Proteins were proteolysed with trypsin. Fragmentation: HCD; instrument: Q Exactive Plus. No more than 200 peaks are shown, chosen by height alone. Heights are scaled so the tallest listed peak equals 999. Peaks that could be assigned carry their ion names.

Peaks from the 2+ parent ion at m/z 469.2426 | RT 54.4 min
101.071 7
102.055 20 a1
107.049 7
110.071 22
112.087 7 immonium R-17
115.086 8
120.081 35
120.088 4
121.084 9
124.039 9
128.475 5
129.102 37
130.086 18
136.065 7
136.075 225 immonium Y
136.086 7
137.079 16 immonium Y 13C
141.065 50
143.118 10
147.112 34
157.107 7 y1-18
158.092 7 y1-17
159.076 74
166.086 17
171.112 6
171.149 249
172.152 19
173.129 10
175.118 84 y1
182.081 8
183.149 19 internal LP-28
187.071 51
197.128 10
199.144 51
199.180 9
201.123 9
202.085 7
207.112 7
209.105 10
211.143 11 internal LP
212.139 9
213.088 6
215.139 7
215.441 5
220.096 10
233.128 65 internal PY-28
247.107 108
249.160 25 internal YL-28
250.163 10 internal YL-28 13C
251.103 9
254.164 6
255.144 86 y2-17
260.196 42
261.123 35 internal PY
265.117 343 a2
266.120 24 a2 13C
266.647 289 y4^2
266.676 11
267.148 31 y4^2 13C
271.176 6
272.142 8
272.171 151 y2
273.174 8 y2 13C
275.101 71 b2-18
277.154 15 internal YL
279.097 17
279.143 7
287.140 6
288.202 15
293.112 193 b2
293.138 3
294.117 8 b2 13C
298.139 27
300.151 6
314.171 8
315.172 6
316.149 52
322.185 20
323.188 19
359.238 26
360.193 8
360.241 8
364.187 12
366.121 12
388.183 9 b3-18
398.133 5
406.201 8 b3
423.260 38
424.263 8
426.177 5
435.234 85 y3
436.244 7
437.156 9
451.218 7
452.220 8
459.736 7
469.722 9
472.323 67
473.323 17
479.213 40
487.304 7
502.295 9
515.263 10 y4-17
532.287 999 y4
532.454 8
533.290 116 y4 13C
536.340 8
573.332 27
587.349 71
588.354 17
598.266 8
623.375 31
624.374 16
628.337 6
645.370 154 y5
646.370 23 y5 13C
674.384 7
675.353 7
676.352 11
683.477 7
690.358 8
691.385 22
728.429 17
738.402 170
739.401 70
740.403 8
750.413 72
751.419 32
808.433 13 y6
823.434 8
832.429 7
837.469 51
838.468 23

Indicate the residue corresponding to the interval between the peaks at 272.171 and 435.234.
Measured gap 163.063 versus residue mass 163.063: a match to tyrosine (Y).

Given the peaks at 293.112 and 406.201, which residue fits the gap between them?
The step is 113.089; leucine or isoleucine (L/I) has residue mass 113.084 and matches it.

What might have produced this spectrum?
EYLPYPR, 0.99
Looks chimeric with: VVDSLYLK (2+, m/z 468.77): 147.11: y1 | 199.14: b2 | 260.20: y2 | 314.17: b3 | 423.26: y3 | 536.34: y4 | 623.38: y5 | 738.40: y6 | 837.47: y7